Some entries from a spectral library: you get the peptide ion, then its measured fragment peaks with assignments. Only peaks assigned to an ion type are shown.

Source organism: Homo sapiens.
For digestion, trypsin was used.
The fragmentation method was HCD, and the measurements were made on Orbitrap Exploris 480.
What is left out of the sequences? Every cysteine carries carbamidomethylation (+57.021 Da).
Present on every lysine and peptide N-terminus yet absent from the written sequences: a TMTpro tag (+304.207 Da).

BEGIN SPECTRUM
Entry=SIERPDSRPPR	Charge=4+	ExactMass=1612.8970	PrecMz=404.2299
  Peak m/z height (%) annotation
--------------------------------
   112.087          7 R-NH3 immonium
   158.092          2     y1-NH3
   175.119         17         y1
   185.115          5       y3++
   213.086          2     int PD
   244.140          6     int SR
   255.144          2     y2-NH3
   272.171          5         y2
   297.677          3   y5-H2O++
   298.168          2   y5-NH3++
   305.214          7  whole tag
   306.682        100       y5++
   341.192          2    int SRP
   351.213          2     y3-H2O
   352.197          4     y3-NH3
   364.195          2       y6++
   364.251          2         a1
   369.188          2    int RPD
   369.224         24         y3
   392.246          9         b1
   395.740          3       b4++
   412.721          6       y7++
   415.900          2      b8+++
   482.258          2   y8-NH3++
   501.779         28       b6++
   505.330          4         b2
   546.780          8   y9-NH3++
   595.332          3     y5-NH3
   603.320          4  y10-NH3++
   634.376          2         b3
END SPECTRUM
Certainty: almost certain